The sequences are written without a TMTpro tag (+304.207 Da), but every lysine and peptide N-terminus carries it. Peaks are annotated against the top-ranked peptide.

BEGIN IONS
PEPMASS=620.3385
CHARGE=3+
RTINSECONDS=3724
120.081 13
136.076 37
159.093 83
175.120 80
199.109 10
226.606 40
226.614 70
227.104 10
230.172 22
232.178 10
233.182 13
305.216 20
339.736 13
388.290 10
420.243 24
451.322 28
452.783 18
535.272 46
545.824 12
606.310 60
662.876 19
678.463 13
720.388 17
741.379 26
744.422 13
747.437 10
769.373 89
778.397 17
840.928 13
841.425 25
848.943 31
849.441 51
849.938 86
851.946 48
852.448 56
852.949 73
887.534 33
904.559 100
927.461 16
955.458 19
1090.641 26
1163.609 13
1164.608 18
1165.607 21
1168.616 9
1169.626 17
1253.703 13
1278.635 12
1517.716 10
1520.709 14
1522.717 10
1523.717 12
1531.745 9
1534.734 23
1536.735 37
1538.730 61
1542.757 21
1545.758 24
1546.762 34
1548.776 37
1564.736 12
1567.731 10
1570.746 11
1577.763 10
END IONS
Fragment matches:
175.120 → y1 +R
678.463 → y3 +AK
339.736 → y3++
904.559 → y5 +PE
452.783 → y5++
1090.641 → y6 +W
545.824 → y6++
1253.703 → y7 +Y
662.876 → y8++ +A
720.388 → y9++ +D
420.243 → b1 +D
535.272 → b2 +D
606.310 → b3 +A
769.373 → b4 +Y
955.458 → b5 +W
887.534 → y5-NH3
741.379 → a4
927.461 → a5
136.076 → Y immonium
159.093 → W immonium
305.216 → intact tag
Candidate: DDAYWPEAKR
ID confidence: 0.99
Modified residues: only the fixed ones | Error: +3.6 ppm | Explained intensity: 42% | Backbone bonds with an ion: 7 of 9 | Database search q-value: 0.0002 | Species: Mus musculus | Neutral mass: 1857.994 Da | Residues whose order the peaks leave open: P6-E7, A8-K9

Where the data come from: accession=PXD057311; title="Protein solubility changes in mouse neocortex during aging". The sample was sourced from Mus musculus. Digestion of the proteins employed trypsin. Setup: Orbitrap Exploris 480, HCD.